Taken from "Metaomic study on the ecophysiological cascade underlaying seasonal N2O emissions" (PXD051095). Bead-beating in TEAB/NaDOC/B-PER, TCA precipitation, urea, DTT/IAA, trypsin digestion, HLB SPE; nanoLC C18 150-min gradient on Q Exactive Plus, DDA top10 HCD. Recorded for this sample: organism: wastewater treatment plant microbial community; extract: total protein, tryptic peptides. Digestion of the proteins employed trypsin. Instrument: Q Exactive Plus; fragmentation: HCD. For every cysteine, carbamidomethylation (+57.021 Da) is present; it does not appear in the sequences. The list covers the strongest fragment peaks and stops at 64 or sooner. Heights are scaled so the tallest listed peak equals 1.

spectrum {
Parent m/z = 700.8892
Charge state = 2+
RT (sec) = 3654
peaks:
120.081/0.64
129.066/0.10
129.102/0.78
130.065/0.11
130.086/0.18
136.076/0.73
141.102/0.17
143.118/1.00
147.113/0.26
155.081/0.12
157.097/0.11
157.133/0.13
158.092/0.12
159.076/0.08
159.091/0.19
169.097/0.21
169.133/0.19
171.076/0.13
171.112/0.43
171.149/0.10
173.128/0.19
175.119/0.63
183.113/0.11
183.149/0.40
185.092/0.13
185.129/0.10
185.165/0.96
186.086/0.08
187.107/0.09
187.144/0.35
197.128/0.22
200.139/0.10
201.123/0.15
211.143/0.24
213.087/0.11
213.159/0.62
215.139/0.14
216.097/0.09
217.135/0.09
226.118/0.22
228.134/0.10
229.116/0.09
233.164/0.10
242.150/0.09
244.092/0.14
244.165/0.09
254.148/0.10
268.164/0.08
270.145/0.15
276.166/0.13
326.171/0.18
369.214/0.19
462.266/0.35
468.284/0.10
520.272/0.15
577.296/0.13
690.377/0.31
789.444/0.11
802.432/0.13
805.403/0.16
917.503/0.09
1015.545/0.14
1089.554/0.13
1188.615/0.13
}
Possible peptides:
#1 IVVGDQVLDTSVR - high
Formula: C60H105N17O21; Monoisotopic mass: 1399.7671 Da; Precursor mass error: -2.3 ppm; Bond coverage: 8 of 12; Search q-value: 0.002; Order not fixed by the main ion series: I1-V2, G4-D5, T10-V12
Assignments: [(185.165, "a2"), (175.119, "y1"), (213.159, "b2"), (462.266, "y4"), (690.377, "y6"), (577.296, "y5"), (1188.615, "y11"), (1089.554, "y10"), (158.092, "y1-NH3"), (789.444, "y7"), (917.503, "y8")]